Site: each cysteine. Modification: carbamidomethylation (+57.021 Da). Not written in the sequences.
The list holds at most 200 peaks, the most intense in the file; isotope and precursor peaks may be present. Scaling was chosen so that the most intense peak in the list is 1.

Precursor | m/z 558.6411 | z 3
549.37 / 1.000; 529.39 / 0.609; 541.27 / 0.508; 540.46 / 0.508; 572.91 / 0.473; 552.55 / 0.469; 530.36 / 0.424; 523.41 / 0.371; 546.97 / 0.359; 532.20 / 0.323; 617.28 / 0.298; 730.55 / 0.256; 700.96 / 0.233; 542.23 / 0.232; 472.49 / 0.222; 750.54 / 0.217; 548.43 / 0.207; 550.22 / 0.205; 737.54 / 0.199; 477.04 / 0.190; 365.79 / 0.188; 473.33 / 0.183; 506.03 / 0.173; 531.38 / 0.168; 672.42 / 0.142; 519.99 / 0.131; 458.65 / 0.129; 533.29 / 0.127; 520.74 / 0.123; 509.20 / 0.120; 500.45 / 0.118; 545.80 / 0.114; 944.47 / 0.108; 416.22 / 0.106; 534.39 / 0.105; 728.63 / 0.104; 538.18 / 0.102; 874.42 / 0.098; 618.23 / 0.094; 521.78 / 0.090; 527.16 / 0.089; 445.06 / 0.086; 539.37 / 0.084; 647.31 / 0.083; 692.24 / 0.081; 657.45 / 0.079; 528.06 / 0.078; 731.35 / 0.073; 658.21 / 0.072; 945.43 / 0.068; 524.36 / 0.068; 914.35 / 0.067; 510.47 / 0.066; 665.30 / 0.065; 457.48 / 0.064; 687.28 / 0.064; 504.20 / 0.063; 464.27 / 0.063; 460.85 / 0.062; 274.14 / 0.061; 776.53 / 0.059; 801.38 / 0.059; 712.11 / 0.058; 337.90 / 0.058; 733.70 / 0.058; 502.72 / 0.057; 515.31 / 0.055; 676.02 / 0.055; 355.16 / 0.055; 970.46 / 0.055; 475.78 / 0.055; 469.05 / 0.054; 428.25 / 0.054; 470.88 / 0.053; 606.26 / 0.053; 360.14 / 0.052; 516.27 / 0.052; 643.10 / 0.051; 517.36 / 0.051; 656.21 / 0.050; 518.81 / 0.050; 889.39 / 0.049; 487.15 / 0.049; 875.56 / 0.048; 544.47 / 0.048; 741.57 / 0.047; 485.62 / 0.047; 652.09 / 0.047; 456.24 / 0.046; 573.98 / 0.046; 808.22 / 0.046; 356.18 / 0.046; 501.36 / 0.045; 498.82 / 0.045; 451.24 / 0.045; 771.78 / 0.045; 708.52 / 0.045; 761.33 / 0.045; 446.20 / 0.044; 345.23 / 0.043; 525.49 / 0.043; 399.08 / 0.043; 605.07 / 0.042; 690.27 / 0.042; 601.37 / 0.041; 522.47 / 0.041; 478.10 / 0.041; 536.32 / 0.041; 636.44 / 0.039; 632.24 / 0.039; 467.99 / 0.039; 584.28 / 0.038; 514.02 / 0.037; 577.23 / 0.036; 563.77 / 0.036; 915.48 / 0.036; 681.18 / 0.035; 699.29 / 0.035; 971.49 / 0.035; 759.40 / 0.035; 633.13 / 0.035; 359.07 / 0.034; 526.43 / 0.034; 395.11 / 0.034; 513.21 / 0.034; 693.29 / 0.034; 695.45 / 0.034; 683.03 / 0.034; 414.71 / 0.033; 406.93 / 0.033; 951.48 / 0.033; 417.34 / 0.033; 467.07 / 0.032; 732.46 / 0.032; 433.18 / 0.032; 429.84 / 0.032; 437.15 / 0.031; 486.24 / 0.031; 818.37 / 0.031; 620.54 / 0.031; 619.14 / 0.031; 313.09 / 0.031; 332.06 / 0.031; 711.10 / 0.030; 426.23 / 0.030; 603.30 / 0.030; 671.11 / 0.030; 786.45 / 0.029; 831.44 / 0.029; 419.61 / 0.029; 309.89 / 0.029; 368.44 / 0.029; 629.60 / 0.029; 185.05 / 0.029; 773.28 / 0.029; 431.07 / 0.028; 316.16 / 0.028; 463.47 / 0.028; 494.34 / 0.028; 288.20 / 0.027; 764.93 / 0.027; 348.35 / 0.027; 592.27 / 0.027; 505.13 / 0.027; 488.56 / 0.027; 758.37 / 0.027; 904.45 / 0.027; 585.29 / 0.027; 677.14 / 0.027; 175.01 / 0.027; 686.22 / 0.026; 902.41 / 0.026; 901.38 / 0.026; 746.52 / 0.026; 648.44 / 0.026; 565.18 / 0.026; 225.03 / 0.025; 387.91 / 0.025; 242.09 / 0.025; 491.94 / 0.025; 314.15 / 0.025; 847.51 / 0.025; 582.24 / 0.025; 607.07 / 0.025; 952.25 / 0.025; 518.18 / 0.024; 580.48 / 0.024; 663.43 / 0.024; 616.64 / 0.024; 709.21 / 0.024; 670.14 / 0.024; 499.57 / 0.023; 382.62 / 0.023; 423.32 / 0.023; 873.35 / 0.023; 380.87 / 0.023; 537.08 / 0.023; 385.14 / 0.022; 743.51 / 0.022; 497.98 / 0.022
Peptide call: TVNRPYGGVLSGQAVR
Confidence: confident
Mods: none; Chemical formula: C72H120N24O22; Mass error: +0.3 ppm; Backbone bonds with an ion: 8 of 15; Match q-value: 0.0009; Measured neutral mass: 1672.901 Da; Residues the ladder does not order: T1-V2, N3-Y6, G7-V9, G12-Q13
Fragment assignments:
y3	345.23
y6	617.28
y7	730.55
y7^2	365.79
y10^2	472.49
y14^2	737.54
b9	944.47
b10^2	529.39
b11^2	572.91
b14^2	700.96
b15^2	750.54
y14-H2O^2	728.63
parent-H2O^3	552.55
y6 iso1	618.23
b9 iso1	945.43

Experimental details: Peptides were generated by digestion with trypsin. Peptides were fragmented with CID. Expect fragment mass errors of up to 0.5 m/z.